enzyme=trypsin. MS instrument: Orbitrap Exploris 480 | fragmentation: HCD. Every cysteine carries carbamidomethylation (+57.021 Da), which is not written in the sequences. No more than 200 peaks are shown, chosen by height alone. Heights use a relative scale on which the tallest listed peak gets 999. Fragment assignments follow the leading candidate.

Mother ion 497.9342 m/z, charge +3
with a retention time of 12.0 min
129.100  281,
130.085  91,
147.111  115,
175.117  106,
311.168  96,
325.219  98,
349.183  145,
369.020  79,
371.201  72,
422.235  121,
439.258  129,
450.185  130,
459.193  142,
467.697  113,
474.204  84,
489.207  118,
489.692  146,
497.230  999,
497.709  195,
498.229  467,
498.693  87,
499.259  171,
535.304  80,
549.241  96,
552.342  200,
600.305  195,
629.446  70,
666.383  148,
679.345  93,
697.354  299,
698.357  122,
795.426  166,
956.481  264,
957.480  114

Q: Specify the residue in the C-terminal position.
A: Lysine [K].

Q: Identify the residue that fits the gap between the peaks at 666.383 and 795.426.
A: It works out to 129.043, which fits glutamate (E) (residue mass 129.043).

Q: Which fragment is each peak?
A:
147.11 → y1+ +K
371.20 → y3+ +HS
600.31 → y6+ +TGA
697.35 → y7+ +P
349.18 → y7++
325.22 → b3+ +KPV
439.26 → b4+ +N
552.34 → b5+ +L
666.38 → b6+ +N
795.43 → b7+ +E
129.10 → y1-H2O+
130.09 → y1-NH3+
679.35 → y7-H2O+
422.24 → b4-NH3+
311.17 → int. PVN
698.36 → y7+ isotope

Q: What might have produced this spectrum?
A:
- KPVNLNEPTGAHSK (very high, 99%)

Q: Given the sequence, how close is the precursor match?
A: Using the theoretical m/z of 497.9353, one obtains an error of -2.3 ppm.